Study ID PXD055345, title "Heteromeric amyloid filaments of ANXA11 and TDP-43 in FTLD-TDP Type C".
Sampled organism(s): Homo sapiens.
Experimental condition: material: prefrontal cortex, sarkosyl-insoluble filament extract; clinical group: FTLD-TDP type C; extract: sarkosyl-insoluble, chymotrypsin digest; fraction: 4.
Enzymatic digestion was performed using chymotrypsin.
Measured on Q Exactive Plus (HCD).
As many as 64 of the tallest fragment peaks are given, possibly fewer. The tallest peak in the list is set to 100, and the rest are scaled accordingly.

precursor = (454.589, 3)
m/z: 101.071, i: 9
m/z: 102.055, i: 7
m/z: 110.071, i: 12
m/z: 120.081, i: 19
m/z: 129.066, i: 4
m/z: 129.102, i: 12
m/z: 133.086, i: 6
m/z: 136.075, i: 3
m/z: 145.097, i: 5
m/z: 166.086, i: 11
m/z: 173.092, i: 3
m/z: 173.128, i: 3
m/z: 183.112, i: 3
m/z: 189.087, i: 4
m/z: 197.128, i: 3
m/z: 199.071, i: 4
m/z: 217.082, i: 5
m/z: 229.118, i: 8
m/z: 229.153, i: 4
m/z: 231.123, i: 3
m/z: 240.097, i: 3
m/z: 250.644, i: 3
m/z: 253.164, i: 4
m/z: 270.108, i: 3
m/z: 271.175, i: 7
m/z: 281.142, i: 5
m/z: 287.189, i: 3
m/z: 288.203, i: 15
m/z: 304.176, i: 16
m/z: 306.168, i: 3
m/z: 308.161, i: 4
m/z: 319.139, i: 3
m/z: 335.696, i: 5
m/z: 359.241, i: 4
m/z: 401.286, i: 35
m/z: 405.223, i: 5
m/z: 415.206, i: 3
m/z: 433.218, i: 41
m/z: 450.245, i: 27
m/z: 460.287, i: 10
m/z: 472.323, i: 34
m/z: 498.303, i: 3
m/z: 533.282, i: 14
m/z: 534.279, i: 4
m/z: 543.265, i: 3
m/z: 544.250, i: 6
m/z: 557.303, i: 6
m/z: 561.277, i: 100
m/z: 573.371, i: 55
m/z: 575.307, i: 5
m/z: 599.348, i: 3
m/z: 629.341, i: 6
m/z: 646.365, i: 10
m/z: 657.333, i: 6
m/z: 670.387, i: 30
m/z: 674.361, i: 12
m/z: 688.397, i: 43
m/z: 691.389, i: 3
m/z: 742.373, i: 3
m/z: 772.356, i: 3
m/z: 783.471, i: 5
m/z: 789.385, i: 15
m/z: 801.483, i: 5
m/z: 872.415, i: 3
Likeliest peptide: RFEQLDTAIRL (confidence 99%)
PTMs: none
Chemical formula: C60H100N18O18
Calculated mass: 1360.7463 Da
Backbone bonds with an ion: 8 of 10
Protein match: ATP-binding cassette sub-family D member 2 (ABCD2, Q9UBJ2)
Organism: Homo sapiens
Observed mass: 1360.745 Da
Fragment annotation: 101.071: imm. Q | 102.055: imm. E | 120.081: imm. F | 145.097: int TA-CO | 173.092: int TA | 189.087: int DT-CO | 199.071: int DT-H2O | 217.082: int DT | 229.118: int LD | 271.175: y2-NH3+ | 281.142: b4++ | 287.189: y5++ | 288.203: y2+ | 304.176: b2+ | 335.696: y6-H2O++ | 401.286: y3+ | 405.223: a3+ | 415.206: b3-H2O+ | 433.218: b3+ | 472.323: y4+ | 533.282: a4+ | 543.265: b4-H2O+ | 544.250: b4-NH3+ | 561.277: b4+ | 573.371: y5+ | 646.365: a5+ | 657.333: b5-NH3+ | 670.387: y6-H2O+ | 674.361: b5+ | 688.397: y6+ | 772.356: b6-NH3+ | 783.471: y7-H2O+ | 789.385: b6+ | 801.483: y7+